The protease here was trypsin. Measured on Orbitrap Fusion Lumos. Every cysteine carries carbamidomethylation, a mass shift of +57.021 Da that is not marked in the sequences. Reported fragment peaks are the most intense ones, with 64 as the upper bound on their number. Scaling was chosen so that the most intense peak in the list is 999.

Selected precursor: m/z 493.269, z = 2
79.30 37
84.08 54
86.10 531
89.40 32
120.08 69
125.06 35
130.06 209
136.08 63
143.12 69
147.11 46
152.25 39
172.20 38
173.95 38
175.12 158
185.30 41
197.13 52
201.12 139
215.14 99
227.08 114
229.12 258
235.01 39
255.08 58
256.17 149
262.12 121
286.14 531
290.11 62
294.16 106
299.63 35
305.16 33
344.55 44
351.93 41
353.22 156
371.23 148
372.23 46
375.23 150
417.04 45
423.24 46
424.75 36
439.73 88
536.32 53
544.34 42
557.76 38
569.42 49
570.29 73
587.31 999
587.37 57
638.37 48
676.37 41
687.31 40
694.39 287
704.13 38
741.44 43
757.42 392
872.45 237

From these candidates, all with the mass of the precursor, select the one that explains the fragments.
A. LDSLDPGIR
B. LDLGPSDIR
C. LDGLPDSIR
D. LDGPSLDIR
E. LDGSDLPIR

C - LDGLPDSIR. Matching b and y ions: 4 for A, 6 for B, 8 for C, 5 for D and 5 for E.

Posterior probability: 99%
Peaks accounted for: 175.12 -> y1; 375.23 -> y3; 587.31 -> y5; 294.16 -> y5^2+; 757.42 -> y7; 872.45 -> y8; 229.12 -> b2; 286.14 -> b3; 570.29 -> y5-17; 201.12 -> a2; 86.10 -> immonium L/I